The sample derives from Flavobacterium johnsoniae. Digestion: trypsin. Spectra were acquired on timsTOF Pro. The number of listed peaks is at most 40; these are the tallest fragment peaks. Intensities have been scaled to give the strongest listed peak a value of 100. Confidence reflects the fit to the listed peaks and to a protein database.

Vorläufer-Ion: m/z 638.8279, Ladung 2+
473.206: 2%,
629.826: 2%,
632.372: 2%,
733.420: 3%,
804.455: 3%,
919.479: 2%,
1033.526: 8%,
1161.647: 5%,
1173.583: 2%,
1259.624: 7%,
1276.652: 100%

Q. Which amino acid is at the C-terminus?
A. Arginine, i.e. R.

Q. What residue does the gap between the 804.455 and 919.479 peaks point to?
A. Here the gap is 115.024, a match for aspartate (D) with its residue mass of 115.027.

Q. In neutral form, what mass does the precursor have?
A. Taking the proton mass 1.00728 off the m/z and then multiplying by 2 gives 1275.641 Da.

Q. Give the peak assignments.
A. 629.826 parent-18^2, 632.372 y5, 733.420 y6, 804.455 y7, 919.479 y8, 1033.526 y9, 1276.652 parent

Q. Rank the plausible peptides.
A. DKNDATSLEKR
Estimated probability: 99%
Other contenders: nothing close

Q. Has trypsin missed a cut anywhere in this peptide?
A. Uncut after K2 and K10; total 2.

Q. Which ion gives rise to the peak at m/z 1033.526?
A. At m/z 1033.526 the ion is y9, which denotes the last 9 residues (NDATSLEKR), charge 1+.

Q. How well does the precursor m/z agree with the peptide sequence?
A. A theoretical m/z of 638.8282 puts the error at -0.5 ppm.

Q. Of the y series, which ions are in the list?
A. y5, y6, y7, y8 and y9.